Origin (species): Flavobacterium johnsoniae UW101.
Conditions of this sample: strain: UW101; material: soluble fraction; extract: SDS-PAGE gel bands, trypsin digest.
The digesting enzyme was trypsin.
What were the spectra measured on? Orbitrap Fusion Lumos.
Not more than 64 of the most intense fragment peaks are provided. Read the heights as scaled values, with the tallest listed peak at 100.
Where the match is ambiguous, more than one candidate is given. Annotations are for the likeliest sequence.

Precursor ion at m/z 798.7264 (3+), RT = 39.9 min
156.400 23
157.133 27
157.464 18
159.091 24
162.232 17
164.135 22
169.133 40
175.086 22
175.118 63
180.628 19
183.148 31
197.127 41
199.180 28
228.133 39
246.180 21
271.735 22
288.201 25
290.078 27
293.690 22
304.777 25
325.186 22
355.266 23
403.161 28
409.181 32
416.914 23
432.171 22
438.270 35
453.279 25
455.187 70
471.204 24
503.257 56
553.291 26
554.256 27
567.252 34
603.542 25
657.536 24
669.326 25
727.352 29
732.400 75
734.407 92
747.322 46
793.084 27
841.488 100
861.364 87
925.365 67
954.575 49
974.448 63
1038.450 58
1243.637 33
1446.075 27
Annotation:
y1	175.12
y3	409.18
y5	567.25
y8	925.37
y9	1038.45
b9	841.49
b10	954.58
b12	1243.64
y5-CH4SO	503.26
y7-CH4SO	747.32
y8-CH4SO	861.36
y9-CH4SO	974.45
a2	157.13
internal-AGV	228.13
internal-PAGV	325.19
internal-IC(+57.02)E	403.16
internal-PAGVI	438.27
Best match: LAGFKPAGVIC(+57.02)EILNEDGTM(+15.99)SR [0.90]
PTMs: carbamidomethylation on C11 and oxidation on M20
Chemical formula: C102H168N28O34S2
Calculated mass: 2393.1719 Da
Mass error: -6.1 ppm
Matched intensity: 46%
Cleavages seen: 8 of 21
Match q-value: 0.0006
Taxon: Flavobacterium johnsoniae
Measured neutral mass: 2393.157 Da